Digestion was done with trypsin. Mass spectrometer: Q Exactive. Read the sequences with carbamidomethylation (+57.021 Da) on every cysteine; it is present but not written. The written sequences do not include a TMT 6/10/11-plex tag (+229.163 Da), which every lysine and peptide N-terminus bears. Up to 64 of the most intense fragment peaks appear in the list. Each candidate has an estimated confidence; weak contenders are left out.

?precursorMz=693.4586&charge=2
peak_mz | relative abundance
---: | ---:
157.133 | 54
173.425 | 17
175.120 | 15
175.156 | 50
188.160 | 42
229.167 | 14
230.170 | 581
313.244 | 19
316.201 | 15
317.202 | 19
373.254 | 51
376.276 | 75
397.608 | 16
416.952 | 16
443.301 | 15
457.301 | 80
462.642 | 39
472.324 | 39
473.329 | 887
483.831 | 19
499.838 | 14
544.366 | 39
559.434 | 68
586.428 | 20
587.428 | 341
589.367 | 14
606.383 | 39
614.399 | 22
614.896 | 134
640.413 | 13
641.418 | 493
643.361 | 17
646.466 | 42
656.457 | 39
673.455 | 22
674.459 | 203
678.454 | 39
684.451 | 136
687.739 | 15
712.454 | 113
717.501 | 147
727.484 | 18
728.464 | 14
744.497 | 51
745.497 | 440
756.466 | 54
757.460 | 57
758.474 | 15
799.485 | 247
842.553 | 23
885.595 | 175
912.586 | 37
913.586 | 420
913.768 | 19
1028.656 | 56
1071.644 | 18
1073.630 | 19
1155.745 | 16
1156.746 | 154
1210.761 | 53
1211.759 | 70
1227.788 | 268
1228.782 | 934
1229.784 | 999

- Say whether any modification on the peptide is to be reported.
  No modifications to list.

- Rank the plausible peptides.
  KSAPAPK
Assignment confidence: secure, 99%

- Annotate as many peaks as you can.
  376.276 y1, 473.329 y2, 544.366 y3, 641.418 y4, 712.454 y5, 799.485 y6, 587.428 b1, 674.459 b2, 745.497 b3, 842.553 b4, 913.586 b5, 457.301 b5++, 727.484 b3-H2O, 728.464 b3-NH3, 559.434 a1, 646.466 a2, 717.501 a3, 885.595 a5, 684.451 precursor-H2O++, 230.170 cleaved tag

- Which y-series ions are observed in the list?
  y1, y2, y3, y4, y5 and y6.

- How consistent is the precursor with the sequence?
  Theory gives m/z 693.4578; the error is then +1.1 ppm.

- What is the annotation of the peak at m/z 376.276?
  The identity of the m/z 376.276 peak is y1: the last residue (K), charge 1+.

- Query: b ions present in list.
  b1, b2, b3, b4 and b5.